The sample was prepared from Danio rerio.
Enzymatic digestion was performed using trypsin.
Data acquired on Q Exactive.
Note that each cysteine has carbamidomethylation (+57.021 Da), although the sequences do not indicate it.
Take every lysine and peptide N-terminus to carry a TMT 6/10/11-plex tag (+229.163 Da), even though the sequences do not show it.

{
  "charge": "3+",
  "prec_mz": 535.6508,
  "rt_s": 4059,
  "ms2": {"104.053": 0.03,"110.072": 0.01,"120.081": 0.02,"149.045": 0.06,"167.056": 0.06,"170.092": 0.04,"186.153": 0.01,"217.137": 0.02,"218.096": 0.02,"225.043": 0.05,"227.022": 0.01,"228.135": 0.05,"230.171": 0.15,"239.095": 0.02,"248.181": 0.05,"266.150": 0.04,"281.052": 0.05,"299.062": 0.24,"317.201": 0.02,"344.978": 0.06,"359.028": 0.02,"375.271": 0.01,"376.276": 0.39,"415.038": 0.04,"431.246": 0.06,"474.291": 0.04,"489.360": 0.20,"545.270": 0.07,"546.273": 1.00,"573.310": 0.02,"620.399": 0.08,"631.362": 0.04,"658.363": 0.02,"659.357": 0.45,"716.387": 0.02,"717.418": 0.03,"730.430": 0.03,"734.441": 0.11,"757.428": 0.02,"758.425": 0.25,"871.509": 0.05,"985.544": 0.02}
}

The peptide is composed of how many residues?
Peptide length = 10 residues.

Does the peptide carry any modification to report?
No, nothing to report.

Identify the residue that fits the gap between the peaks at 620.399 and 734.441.
Measured gap 114.042 versus residue mass 114.043: a match to asparagine (N).

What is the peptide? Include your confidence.
SNDLVINMIK
Confidence: confident, 99%

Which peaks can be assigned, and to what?
M immonium at 104.053, int(IN) at 228.135, intact tag at 230.171, b1 at 317.201, y1 at 376.276, b2 at 431.246, y2 at 489.360, b3 at 546.273, y3 at 620.399, a4 at 631.362, b4 at 659.357, y4-NH3 at 717.418, a5 at 730.430, y4 at 734.441, b5 at 758.425, b6 at 871.509, b7 at 985.544

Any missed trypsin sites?
None present.

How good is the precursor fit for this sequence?
We calculate m/z 535.6530, so the error is -4.2 ppm.

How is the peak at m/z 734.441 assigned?
That's y4 at m/z 734.441, in other words the last 4 residues (NMIK), charge 1+.

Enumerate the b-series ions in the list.
b1, b2, b3, b4, b5, b6 and b7.